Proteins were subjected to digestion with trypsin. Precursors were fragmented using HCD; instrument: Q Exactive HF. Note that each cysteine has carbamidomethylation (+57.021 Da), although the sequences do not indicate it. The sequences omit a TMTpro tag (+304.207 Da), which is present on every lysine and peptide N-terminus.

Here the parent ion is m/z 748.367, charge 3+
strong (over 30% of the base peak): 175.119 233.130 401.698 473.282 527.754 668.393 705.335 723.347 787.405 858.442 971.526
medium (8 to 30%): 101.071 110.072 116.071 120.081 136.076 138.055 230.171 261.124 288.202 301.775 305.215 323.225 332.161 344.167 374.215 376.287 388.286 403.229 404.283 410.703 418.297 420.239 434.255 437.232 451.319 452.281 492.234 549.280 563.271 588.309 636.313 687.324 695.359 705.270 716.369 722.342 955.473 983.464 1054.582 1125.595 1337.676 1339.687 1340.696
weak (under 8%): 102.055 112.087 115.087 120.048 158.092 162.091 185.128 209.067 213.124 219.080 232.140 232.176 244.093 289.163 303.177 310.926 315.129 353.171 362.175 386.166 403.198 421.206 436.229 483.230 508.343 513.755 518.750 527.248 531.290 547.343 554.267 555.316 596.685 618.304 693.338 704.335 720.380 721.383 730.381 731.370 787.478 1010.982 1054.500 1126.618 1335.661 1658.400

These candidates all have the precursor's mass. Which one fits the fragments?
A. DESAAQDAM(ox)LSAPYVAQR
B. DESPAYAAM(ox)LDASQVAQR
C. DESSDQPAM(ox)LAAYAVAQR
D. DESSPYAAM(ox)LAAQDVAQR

Candidate D.

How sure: 99%
Labelled peaks: 101.071 -> imm. Q, 102.055 -> imm. E, 112.087 -> imm. R-NH3, 136.076 -> imm. Y, 158.092 -> y1-NH3, 175.119 -> y1, 185.128 -> LA internal, 219.080 -> AM(ox) internal, 233.130 -> PY-CO internal, 244.093 -> QD internal, 261.124 -> PY internal, 303.177 -> y2, 305.215 -> cleaved tag, 315.129 -> AQD internal, 332.161 -> PYA internal, 374.215 -> y3, 386.166 -> AAQD internal, 403.198 -> PYAA internal, 420.239 -> b1, 473.282 -> y4, 549.280 -> b2, 588.309 -> y5, 618.304 -> b3-H2O, 636.313 -> b3, 705.335 -> b4-H2O, 716.369 -> y6, 723.347 -> b4, 787.405 -> y7, 858.442 -> y8, 955.473 -> a6, 971.526 -> y9, 983.464 -> b6, 1054.500 -> b7, 1125.595 -> y11-CH4SO